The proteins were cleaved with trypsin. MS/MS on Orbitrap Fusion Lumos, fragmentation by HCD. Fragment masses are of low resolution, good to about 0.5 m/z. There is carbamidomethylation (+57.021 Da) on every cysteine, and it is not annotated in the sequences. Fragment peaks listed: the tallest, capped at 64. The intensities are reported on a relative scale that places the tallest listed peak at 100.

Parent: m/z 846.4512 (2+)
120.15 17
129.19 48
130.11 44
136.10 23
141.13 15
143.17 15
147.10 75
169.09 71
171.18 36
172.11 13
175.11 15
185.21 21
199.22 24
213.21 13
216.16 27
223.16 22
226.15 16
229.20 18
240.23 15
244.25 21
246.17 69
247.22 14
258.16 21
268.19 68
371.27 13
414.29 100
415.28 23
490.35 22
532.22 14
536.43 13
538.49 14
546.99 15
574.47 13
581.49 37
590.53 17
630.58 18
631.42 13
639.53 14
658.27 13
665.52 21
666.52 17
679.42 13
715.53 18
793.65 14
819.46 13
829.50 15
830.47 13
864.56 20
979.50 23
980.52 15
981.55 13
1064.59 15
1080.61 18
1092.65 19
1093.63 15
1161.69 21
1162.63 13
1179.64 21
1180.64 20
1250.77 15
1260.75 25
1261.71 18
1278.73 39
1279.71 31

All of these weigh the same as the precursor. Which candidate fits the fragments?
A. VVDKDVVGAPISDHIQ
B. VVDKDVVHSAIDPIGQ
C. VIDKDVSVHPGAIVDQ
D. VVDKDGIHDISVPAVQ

VVDKDGIHDISVPAVQ, listed as D.

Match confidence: 0.99
Peak annotations: y4 414.29 | y1 147.10 | y2 246.17 | y1-18 129.19 | b12 1278.73 | a2 171.18 | b12 M+1 1279.71 | b12-18 1260.75 | b2 199.22 | b9 979.50 | y4 M+1 415.28 | b11 1179.64 | b11-18 1161.69 | b8 864.56 | b10 1092.65 | y2-17 229.20 | b11^2+ 590.53 | b9 M+1 980.52 | b10 M+1 1093.63 | a10 1064.59 | b10^2+ 546.99 | y12 1250.77